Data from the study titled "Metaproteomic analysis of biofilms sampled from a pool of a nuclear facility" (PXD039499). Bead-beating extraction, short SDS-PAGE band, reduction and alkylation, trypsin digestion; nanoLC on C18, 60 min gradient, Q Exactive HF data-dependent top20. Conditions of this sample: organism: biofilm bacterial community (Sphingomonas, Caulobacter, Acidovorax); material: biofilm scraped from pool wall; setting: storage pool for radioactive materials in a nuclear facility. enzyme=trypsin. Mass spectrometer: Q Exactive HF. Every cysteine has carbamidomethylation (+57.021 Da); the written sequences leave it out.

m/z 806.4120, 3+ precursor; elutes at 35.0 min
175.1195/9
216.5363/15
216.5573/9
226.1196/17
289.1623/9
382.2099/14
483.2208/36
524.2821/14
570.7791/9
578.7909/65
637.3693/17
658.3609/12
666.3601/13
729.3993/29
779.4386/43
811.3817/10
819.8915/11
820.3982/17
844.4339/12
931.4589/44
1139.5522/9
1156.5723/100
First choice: AAPVGQAAIPAAGGEPQSDAQQINR (confidence 0.90)
Calculated monoisotopic mass: 2416.2095 Da
Mass error: +1.9 ppm
Intensity explained: 90%
Cleavages seen: 10 of 24
Order taken from the database: A1-Q6, P10-E15, P16-Q17, Q21-I23
Peak labels:
- y10, 1156.5723
- y10 2+, 578.7909
- y8, 931.4589
- b9, 779.4386
- internal PAAGGE, 483.2208
- y6, 729.3993
- internal PQ, 226.1196
- y16 2+ M+1, 820.3982
- b6, 524.2821
- internal PVGQ, 382.2099
- b8, 666.3601
- y5, 658.3609
- y7, 844.4339
- y16 2+, 819.8915
- y16-NH3 2+, 811.3817
- y1, 175.1195
- y10-NH3, 1139.5522
- y2, 289.1623